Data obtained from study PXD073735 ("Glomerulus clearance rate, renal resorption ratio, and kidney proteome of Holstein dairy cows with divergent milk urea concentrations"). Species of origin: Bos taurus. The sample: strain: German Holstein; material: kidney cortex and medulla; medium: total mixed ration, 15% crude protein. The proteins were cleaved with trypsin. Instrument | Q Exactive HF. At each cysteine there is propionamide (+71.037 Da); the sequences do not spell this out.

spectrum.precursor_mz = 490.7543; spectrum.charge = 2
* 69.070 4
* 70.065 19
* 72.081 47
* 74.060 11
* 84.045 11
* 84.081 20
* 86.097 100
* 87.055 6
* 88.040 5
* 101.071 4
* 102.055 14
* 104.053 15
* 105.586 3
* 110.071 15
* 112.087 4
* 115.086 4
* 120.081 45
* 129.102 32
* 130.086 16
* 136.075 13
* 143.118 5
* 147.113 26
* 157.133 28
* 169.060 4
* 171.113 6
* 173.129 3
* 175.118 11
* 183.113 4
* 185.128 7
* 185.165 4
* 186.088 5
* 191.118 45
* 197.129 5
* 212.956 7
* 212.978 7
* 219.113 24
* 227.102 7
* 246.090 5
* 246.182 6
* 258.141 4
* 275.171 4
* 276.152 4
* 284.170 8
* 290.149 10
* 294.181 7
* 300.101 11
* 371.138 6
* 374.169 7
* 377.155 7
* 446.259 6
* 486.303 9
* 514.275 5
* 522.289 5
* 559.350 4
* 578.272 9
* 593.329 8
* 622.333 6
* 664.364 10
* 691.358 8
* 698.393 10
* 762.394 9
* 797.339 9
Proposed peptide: AFALFM(+15.99)HK
Conf.: 0.98
Next best: none close
Elemental formula: C47H69N11O10S; Error: -0.9 ppm; Cleavages seen: 5 of 7; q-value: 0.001; Taxon: Bos taurus; Neutral mass: 979.494 Da; Order taken from the database: A1-F2, F5-M6
Matched peaks: 147.11 is y1; 284.17 is y2; 578.27 is y4; 691.36 is y5; 762.39 is y6; 219.11 is b2; 290.15 is b3; 129.10 is y1-H2O; 130.09 is y1-NH3; 514.28 is y4-CH4SO; 698.39 is y6-CH4SO; 191.12 is a2; 157.13 is internal-AL-CO; 185.13 is internal-AL; 84.08 is Imm-K-NH3; 86.10 is Imm-L/I; 104.05 is Imm-M; 110.07 is Imm-H; 120.08 is Imm-F